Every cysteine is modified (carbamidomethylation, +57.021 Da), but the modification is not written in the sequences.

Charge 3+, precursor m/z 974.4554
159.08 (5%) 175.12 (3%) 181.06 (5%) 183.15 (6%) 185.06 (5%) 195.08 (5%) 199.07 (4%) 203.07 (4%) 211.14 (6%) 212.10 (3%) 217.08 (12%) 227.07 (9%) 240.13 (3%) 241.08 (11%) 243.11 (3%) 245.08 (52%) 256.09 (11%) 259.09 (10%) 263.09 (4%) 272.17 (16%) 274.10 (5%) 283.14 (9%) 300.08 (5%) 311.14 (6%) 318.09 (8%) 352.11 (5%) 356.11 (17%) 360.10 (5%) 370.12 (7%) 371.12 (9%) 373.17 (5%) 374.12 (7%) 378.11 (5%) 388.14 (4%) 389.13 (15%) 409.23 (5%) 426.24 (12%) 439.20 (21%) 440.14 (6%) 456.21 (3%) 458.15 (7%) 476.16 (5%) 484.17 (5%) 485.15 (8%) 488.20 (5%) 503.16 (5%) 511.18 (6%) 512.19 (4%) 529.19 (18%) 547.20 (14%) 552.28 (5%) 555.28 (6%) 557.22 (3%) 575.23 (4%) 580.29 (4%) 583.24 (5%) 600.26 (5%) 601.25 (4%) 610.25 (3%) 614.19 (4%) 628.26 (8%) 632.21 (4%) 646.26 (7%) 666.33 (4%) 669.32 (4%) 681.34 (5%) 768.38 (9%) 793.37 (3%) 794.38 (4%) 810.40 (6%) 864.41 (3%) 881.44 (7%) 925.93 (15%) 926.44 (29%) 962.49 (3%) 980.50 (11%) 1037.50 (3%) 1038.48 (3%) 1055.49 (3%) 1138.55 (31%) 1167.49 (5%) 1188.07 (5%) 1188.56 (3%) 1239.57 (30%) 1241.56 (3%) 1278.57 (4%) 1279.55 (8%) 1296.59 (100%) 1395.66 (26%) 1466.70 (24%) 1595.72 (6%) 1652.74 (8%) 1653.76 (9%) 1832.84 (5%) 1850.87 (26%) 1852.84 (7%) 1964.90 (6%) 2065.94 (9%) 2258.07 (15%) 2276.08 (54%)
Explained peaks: 175.12 (y_1), 272.17 (y_2), 409.23 (y_3), 580.29 (y_5), 681.34 (y_6), 768.38 (y_7), 926.44 (y_9), 1055.49 (y_10), 1239.57 (y_12), 1296.59 (y_13), 1395.66 (y_14), 1466.70 (y_15), 1595.72 (y_16), 1652.74 (y_17), 1850.87 (y_19), 925.93 (y_19^2+), 1964.90 (y_20), 2065.94 (y_21), 2276.08 (y_23), 1138.55 (y_23^2+), 1188.07 (y_24^2+), 159.08 (b_2), 274.10 (b_3), 389.13 (b_4), 476.16 (b_5), 547.20 (b_6), 646.26 (b_7), 1278.57 (y_13-H2O), 1279.55 (y_13-NH3), 1832.84 (y_19-H2O), 2258.07 (y_23-H2O), 256.09 (b_3-H2O), 371.12 (b_4-H2O), 458.15 (b_5-H2O), 529.19 (b_6-H2O), 628.26 (b_7-H2O), 183.15 (int(PL-CO)), 185.06 (int(SD-H2O)), 199.07 (int(SE-H2O)), 203.07 (int(SD)), 211.14 (int(PL)), 212.10 (int(NP)), 217.08 (int(SE)), 300.08 (int(SDD-H2O)), 318.09 (int(SDD)), 373.17 (int(DSAV)), 456.21 (int(PTGEA)), 555.28 (int(PTGEAV)), 1653.76 (y_17 iso1)
Proposed sequence: ASDDSAVPLTNPTGEAVGPSEGTSTGNHPR (99%)
Error: +0.3 ppm; Intensity explained: 65%; Cleavages seen: 23 of 29; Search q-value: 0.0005; Neutral mass: 2920.344 Da; Order taken from the database: A1-S2, P8-L9, P12-T13, P19-S20, G22-T23, G26-N27

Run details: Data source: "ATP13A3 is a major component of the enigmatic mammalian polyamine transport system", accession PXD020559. The origin of the sample is Cricetulus griseus. Recorded for this sample: strain: CHO cells; material: cells; extract: membrane fraction. The peptides result from digestion with trypsin. Spectra from Q Exactive HF. The software merged each recognised isotope cluster into one peak at charge 1.